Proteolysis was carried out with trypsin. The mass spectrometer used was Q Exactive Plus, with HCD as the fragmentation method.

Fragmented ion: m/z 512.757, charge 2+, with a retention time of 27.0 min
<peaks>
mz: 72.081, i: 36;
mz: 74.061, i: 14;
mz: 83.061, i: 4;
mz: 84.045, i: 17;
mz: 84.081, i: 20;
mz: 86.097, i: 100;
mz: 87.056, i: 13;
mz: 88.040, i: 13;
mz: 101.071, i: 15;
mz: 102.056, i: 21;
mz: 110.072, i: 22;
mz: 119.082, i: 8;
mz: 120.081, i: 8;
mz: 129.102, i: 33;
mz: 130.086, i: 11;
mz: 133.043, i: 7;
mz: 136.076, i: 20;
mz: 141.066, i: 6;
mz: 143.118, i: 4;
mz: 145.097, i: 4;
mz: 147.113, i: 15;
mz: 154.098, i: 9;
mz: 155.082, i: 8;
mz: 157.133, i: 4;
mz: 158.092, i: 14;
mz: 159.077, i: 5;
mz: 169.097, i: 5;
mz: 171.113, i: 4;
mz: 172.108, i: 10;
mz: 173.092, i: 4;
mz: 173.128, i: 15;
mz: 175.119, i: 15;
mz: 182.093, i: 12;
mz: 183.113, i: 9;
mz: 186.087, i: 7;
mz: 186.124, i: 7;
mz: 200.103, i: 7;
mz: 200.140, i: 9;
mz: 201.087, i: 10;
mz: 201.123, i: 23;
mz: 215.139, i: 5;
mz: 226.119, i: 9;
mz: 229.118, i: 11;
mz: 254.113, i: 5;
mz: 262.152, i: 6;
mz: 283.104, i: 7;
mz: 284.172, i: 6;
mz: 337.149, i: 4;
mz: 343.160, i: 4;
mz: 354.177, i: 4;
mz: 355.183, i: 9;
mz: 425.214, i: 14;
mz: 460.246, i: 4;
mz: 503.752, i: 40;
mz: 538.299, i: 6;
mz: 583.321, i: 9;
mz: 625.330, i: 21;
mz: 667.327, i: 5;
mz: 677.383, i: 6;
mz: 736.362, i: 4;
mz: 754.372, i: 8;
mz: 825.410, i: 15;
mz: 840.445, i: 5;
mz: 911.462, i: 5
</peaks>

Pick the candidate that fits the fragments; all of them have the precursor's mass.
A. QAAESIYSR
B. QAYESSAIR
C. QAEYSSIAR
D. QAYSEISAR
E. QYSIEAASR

A = QAAESIYSR.

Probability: 99%
Fragment assignments: 175.119 (y1+ +R), 262.152 (y2+ +S), 425.214 (y3+ +Y), 538.299 (y4+ +I), 625.330 (y5+ +S), 754.372 (y6+ +E), 825.410 (y7+ +A), 200.103 (b2+ +QA), 158.092 (y1-NH3+), 736.362 (y6-H2O+), 182.093 (b2-H2O+), 254.113 (b3-NH3+), 101.071 (a1+), 172.108 (a2+), 503.752 (precursor-H2O++), 84.045 (immonium E-H2O), 86.097 (immonium L/I), 102.056 (immonium E), 136.076 (immonium Y)